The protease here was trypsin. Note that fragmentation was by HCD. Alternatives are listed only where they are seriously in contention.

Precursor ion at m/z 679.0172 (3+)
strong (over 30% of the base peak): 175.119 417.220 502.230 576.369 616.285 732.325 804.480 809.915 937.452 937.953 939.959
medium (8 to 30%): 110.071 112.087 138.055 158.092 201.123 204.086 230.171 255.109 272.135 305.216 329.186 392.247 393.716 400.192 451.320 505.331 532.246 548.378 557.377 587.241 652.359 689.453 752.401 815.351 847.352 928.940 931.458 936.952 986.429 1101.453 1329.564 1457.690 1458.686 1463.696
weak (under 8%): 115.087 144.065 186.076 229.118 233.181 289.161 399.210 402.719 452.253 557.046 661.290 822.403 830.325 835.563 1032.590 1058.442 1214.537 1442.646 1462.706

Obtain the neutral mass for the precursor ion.
M = (m/z − 1.00728) × 3 = 2034.030 Da.

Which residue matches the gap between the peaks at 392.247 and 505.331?
gap=113.084; residue=leucine or isoleucine (L/I); residue mass=113.084

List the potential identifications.
[TMTpro]-SLALDIDRDAEDQNR
Certainty: 0.99
Close rivals: -

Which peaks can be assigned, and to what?
175.119 [y1] | 289.161 [y2] | 417.220 [y3] | 532.246 [y4] | 661.290 [y5] | 732.325 [y6] | 847.352 [y7] | 502.230 [y8^2+] | 616.285 [y10^2+] | 822.403 [y14^2+] | 392.247 [b1] | 505.331 [b2] | 576.369 [b3] | 689.453 [b4] | 804.480 [b5] | 1032.590 [b7] | 652.359 [b9^2+] | 752.401 [b11^2+] | 809.915 [b12^2+] | 158.092 [y1-NH3] | 272.135 [y2-NH3] | 399.210 [y3-H2O] | 400.192 [y3-NH3] | 830.325 [y7-NH3] | 986.429 [y8-NH3] | 1101.453 [y9-NH3] | 1214.537 [y10-NH3] | 1329.564 [y11-NH3] | 1442.646 [y12-NH3] | 548.378 [a3] | 201.123 [internal-LD-CO] | 229.118 [internal-LD] | 112.087 [imm R-NH3] | 305.216 [tag ion]

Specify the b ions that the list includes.
b1, b2, b3, b4, b5, b7, b9, b11 and b12.

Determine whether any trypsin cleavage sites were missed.
Total missed: 1 (after R8).

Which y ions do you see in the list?
y1, y2, y3, y4, y5, y6, y7, y8, y10 and y14.